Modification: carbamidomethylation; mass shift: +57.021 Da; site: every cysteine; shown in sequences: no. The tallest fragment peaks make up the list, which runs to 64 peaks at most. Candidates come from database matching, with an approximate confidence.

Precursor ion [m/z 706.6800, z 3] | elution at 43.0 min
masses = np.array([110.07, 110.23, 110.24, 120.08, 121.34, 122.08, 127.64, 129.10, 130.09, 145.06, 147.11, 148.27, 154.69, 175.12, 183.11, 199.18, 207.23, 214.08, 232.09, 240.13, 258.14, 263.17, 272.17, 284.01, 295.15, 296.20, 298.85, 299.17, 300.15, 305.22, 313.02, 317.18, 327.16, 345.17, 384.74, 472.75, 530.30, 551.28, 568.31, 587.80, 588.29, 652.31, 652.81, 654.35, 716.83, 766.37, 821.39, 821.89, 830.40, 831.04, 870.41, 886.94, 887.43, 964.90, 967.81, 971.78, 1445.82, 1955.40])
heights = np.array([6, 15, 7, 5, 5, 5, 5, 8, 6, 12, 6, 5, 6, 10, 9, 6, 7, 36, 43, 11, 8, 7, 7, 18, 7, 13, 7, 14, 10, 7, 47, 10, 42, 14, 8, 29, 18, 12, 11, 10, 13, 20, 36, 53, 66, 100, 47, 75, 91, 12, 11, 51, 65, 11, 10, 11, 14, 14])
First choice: SGSLLQVEETEREEGLGAGR as its M+1 isotope, probable
Mods: none; Molecular formula: C86H145N27O35; Theoretical neutral mass: 2116.0396 Da; Explained intensity: 69%; Backbone bonds with an ion: 11 of 19
Fragment matches: {"766.37": "y14^2+", "830.40": "y15^2+", "821.89": "y15-17^2+", "716.83": "y13^2+", "887.43": "y16^2+ M+1", "886.94": "y16^2+", "821.39": "y15-18^2+", "232.09": "b3", "327.16": "b4-18", "214.08": "b3-18", "652.81": "y12^2+ M+1", "472.75": "y9^2+", "652.31": "y12^2+", "530.30": "y6", "299.17": "internal-GLGA", "345.17": "b4", "145.06": "b2", "240.13": "internal-GSL-18", "870.41": "b16-18^2+", "568.31": "b6-18", "300.15": "internal-EGL", "317.18": "a4", "587.80": "y11^2+", "175.12": "y1", "258.14": "internal-GSL"}

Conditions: The sample under study is from Homo sapiens. Digestion enzyme: trypsin. The technique used to fragment the peptides was HCD.